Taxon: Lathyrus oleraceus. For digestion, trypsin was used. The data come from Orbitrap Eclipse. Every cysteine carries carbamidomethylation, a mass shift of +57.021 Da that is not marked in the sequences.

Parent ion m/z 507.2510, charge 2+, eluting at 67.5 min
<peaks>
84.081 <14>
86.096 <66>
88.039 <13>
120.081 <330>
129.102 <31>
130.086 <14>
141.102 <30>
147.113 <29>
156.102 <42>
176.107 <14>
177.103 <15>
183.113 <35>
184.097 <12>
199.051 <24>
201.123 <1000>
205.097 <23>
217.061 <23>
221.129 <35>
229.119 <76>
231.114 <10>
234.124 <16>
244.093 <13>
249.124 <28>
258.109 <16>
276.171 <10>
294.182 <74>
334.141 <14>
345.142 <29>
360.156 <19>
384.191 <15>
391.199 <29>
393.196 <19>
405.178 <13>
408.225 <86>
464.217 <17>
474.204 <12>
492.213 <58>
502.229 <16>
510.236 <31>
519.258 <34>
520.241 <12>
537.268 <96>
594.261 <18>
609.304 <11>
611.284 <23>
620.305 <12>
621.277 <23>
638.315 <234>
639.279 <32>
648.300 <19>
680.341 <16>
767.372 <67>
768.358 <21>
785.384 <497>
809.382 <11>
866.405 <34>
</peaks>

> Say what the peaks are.
- 147.11: y1
- 294.18: y2
- 408.23: y3
- 537.27: y4
- 638.32: y5
- 785.38: y6
- 393.20: y6^2
- 229.12: b2
- 129.10: y1-18
- 130.09: y1-17
- 276.17: y2-18
- 391.20: y3-17
- 519.26: y4-18
- 520.24: y4-17
- 620.31: y5-18
- 767.37: y6-18
- 768.36: y6-17
- 384.19: y6-18^2
- 88.04: a1
- 201.12: a2
- 221.13: FT-28 internal
- 231.11: FT-18 internal
- 244.09: EN internal
- 249.12: FT internal
- 345.14: TEN internal
- 492.21: FTEN internal
- 84.08: imm(K-17)
- 86.10: imm(L/I)
- 120.08: imm(F)

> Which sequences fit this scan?
DIFTENFK
Certainty: near certain

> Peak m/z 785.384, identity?
Assignment for m/z 785.384: y6, i.e. the last 6 residues (FTENFK), charge 1+.

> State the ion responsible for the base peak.
The peak at m/z 201.123 is a2: the first 2 residues (DI), charge 1+, minus CO.

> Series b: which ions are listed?
b2.

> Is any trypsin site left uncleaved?
None.